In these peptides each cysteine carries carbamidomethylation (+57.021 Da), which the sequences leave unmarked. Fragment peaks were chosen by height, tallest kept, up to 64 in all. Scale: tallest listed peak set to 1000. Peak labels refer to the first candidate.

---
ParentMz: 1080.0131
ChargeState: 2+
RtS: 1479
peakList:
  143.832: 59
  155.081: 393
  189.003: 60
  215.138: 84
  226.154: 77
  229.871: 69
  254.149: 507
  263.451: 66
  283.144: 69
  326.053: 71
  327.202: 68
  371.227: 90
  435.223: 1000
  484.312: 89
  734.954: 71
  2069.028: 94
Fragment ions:
435.223 → y4
215.138 → b2 +TL
371.227 → b4 +VG
484.312 → b5 +I
155.081 → PG internal
254.149 → PGV internal
Sequence: TLVGIVSWGSSTCSTSTPGVY
How sure: low, 60%
Neutral mass: 2158.012 Da

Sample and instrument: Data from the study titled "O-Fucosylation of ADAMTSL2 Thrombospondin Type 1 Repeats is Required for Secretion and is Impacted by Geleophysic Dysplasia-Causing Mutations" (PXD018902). Derived from Mus musculus. Sample details: strain: HEK293T (expression host); material: purified recombinant ADAMTSL2-Myc-6xHis protein. Proteolysis: chymotrypsin. Instrument used: Q Exactive. Fragmentation used: HCD.